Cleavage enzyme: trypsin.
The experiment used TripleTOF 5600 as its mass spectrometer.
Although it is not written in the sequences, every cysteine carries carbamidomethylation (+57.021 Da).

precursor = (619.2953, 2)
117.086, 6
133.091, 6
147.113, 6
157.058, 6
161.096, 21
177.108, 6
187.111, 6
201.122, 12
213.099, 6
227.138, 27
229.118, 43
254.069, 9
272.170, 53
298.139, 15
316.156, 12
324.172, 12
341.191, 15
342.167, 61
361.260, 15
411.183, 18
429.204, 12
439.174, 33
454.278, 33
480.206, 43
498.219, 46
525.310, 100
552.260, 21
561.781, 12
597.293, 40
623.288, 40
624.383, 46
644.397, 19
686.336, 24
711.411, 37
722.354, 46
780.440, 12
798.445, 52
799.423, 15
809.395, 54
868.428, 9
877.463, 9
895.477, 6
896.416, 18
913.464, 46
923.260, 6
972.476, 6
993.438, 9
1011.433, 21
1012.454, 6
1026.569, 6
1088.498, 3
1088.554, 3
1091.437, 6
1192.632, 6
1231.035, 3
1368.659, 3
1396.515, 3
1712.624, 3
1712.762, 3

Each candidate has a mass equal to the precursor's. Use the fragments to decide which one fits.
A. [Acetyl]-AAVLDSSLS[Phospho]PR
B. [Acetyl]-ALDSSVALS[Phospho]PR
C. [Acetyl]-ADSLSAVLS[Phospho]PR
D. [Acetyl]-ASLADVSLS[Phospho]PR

Answer: B

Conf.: secure
Annotation:
- y2 +PR, 272.17
- y3 +S[Phospho], 439.17
- y4 +L, 552.26
- y5 +A, 623.29
- y6 +V, 722.35
- y7 +S, 809.40
- y8 +S, 896.42
- y9 +D, 1011.43
- b2 +[Acetyl]-AL, 227.14
- b3 +D, 342.17
- b4 +S, 429.20
- b7 +SVA, 686.34
- b8 +L, 799.42
- y3-H3PO4, 341.19
- y4-H3PO4, 454.28
- y5-H3PO4, 525.31
- y6-H3PO4, 624.38
- y7-H3PO4, 711.41
- y8-H3PO4, 798.45
- y9-H3PO4, 913.46
- y9-H2O, 993.44
- y10-H3PO4, 1026.57
- b4-H2O, 411.18
- b5-H2O, 498.22
- b6-H2O, 597.29
- b9-H3PO4, 868.43
- int(LD-CO), 201.12
- int(LD), 229.12